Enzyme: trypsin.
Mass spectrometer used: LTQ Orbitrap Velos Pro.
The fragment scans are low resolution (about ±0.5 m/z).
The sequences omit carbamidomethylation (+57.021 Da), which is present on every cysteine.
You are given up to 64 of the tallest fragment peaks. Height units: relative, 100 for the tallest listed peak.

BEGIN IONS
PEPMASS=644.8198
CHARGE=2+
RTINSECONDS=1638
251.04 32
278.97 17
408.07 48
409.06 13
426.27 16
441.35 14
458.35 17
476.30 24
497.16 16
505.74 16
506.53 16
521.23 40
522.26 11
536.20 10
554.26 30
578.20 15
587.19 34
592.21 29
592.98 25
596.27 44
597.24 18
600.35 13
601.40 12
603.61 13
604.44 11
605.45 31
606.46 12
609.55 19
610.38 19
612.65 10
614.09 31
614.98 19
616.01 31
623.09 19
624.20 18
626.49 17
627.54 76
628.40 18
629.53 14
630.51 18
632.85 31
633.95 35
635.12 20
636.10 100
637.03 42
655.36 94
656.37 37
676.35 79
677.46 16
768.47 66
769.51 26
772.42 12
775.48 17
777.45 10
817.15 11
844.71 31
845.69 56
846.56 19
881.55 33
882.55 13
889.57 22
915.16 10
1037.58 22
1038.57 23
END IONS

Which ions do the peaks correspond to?
251.04 -> a2; 278.97 -> b2; 408.07 -> b3; 409.06 -> b3 iso1; 426.27 -> y3; 441.35 -> y7++; 505.74 -> y8++; 521.23 -> b4; 522.26 -> b4 iso1; 536.20 -> y4-H2O; 554.26 -> y4; 636.10 -> precursor-H2O++; 655.36 -> y5; 656.37 -> y5 iso1; 768.47 -> y6; 769.51 -> y6 iso1; 881.55 -> y7; 882.55 -> y7 iso1

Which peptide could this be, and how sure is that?
DYELITQNHR
ID confidence: confident
Not ruled out: nothing close

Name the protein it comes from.
Uncharacterized protein Rv1424c (Rv1424c, P9WLX7), residues 137 to 146.

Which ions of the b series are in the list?
b2, b3 and b4.

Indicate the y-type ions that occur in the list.
y3, y4, y5, y6, y7 and y8.